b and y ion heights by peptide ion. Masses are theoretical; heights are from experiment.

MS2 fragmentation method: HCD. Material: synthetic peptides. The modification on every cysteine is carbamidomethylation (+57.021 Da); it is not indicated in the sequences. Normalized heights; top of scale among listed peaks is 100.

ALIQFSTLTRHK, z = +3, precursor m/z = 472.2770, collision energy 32
147.113 [17] [y1]
185.128 [82] [b2]
271.164 [1] [y4++]
284.172 [16] [y2]
298.213 [7] [b3]
327.706 [3] [y5++]
378.230 [10] [y6++]
421.746 [22] [y7++]
426.271 [1] [b4]
440.273 [11] [y3]
495.280 [76] [y8++]
541.320 [47] [y4]
559.309 [83] [y9++]
573.340 [2] [b5]
615.851 [100] [y10++]
654.405 [25] [y5]
672.393 [9] [y11++]
755.452 [28] [y6]
842.484 [61] [y7]
989.553 [75] [y8]
1117.611 [4] [y9]

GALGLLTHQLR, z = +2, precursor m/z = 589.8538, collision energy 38
129.066 [13] [b2]
175.119 [44] [y1]
242.150 [27] [b3]
288.203 [16] [y2]
299.171 [45] [b4]
327.688 [12] [y5++]
412.255 [7] [b5]
416.262 [19] [y3]
440.772 [6] [y7++]
469.283 [23] [y8++]
525.825 [10] [y9++]
553.320 [53] [y4]
561.343 [24] [y10++]
654.368 [97] [y5]
763.446 [5] [b8]
767.452 [100] [y6]
880.536 [26] [y7]
937.558 [87] [y8]
1050.642 [11] [y9]

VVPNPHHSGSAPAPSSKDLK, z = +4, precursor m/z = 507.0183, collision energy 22
147.113 [1] [y1]
199.144 [16] [b2]
260.197 [7] [y2]
387.721 [3] [y7++]
461.241 [1] [y14+++]
471.766 [3] [y9++]
506.752 [6] [b10++]
539.278 [3] [y16+++]
542.270 [1] [b11++]
577.292 [1] [y17+++]
579.312 [1] [y12++]
589.292 [1] [b18+++]
609.643 [100] [y18+++]
622.828 [1] [y13++]
626.315 [1] [b13++]
677.383 [1] [y6]
691.357 [1] [y14++]
774.436 [3] [y7]
808.413 [5] [y16++]
942.525 [1] [y9]

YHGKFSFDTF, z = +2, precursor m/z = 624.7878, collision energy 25
166.086 [32] [y1]
267.134 [38] [y2]
301.130 [86] [b2]
358.151 [3] [b3]
434.211 [6] [b7++]
486.246 [4] [b4]
491.725 [30] [b8++]
542.248 [54] [b9++]
543.256 [80] [y9++]
633.314 [7] [b5]
720.346 [5] [b6]
867.415 [11] [b7]
891.425 [4] [y7]
948.446 [100] [y8]
982.442 [35] [b8]
1083.489 [17] [b9]

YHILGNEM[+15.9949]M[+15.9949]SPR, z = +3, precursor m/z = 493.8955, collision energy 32
136.589 [1] [y2++]
175.119 [18] [y1]
253.623 [6] [y4++]
272.172 [42] [y2]
301.130 [100] [b2]
327.141 [10] [y5++]
349.685 [1] [b6++]
359.204 [57] [y3]
414.206 [59] [b7++]
414.214 [59] [b3]
448.684 [1] [y7++]
477.194 [1] [y8++]
487.724 [3] [b8++]
506.239 [64] [y4]
527.298 [19] [b4]
533.736 [2] [y9++]
561.241 [1] [b9++]
584.319 [14] [b5]
590.278 [5] [y10++]
653.275 [15] [y5]
698.362 [24] [b6]
782.317 [3] [y6]
827.405 [19] [b7]
953.382 [2] [y8]
974.440 [2] [b8]

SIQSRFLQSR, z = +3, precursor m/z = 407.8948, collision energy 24
175.119 [1] [y1]
201.123 [5] [b2]
262.151 [1] [y2]
286.661 [1] [b5++]
325.685 [1] [y5++]
329.182 [1] [b3]
360.195 [1] [b6++]
390.210 [2] [y3]
403.735 [1] [y6++]
447.251 [13] [y7++]
511.281 [100] [y8++]
567.823 [2] [y9++]
572.315 [1] [b5]
650.362 [1] [y5]
719.383 [1] [b6]
832.468 [1] [b7]

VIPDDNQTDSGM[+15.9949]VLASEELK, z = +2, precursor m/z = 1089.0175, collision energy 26
147.113 [1] [y1]
213.160 [1] [b2]
260.197 [1] [y2]
389.239 [1] [y3]
518.282 [1] [y4]
540.266 [1] [b5]
605.314 [5] [y5]
676.351 [4] [y6]
782.368 [1] [b7]
789.435 [4] [y7]
819.388 [1] [y15++]
883.416 [1] [b8]
888.504 [1] [y8]
982.941 [100] [y18++]
998.443 [1] [b9]
1035.539 [1] [y9]
1039.483 [2] [y19++]
1085.475 [1] [b10]
1092.561 [2] [y10]
1179.593 [3] [y11]
1289.531 [1] [b12]
1294.620 [2] [y12]
1388.600 [1] [b13]
1395.667 [3] [y13]
1501.684 [1] [b14]
1523.726 [1] [y14]
1637.769 [1] [y15]